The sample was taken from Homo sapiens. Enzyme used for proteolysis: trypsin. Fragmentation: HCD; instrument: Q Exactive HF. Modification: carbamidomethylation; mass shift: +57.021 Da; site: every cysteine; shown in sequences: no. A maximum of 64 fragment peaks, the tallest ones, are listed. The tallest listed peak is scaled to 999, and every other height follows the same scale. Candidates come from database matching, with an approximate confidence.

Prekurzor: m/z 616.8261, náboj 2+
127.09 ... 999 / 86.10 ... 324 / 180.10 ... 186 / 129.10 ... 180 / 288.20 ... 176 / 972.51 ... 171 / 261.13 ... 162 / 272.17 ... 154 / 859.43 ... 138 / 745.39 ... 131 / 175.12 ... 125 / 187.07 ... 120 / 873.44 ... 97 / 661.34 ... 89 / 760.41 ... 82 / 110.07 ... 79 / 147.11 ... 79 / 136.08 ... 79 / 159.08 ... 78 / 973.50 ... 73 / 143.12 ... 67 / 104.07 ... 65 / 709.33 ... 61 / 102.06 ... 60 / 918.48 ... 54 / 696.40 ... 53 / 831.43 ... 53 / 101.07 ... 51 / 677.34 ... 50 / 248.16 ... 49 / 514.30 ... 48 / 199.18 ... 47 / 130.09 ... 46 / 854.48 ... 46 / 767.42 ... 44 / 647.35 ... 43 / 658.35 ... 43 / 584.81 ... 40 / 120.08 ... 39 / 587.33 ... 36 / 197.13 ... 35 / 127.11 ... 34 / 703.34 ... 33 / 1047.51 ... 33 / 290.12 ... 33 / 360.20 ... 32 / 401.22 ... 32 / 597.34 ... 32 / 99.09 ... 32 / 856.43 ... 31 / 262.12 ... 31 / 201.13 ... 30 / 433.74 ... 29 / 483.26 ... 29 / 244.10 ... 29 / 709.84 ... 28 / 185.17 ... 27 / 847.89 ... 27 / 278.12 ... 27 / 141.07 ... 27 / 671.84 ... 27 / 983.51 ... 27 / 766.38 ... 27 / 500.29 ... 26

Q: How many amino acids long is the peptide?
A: Residues: 11.

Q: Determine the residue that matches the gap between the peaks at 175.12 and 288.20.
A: For a gap of 113.08, the match is leucine or isoleucine (L/I), with residue mass 113.08.

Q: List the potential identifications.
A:
1) IM(ox)VQSASPDIR: very strong, 99%

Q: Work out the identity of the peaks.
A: 86.10 [imm(L/I)], 101.07 [imm(Q)], 175.12 [y1], 197.13 [b2-CH4SO], 261.13 [b2], 288.20 [y2], 360.20 [b3], 483.26 [y4-NH3], 500.29 [y4], 658.35 [y6], 745.39 [y7], 856.43 [y8-NH3], 873.44 [y8], 972.51 [y9]
Another precursor seems to contribute: GEESAVM(ox)LEPR, 2+, precursor 617.30. Ions: 187.07 [b2], 272.17 [y2], 401.22 [y3], 514.30 [y4], 661.34 [y5], 918.48 [y8], 1047.51 [y9]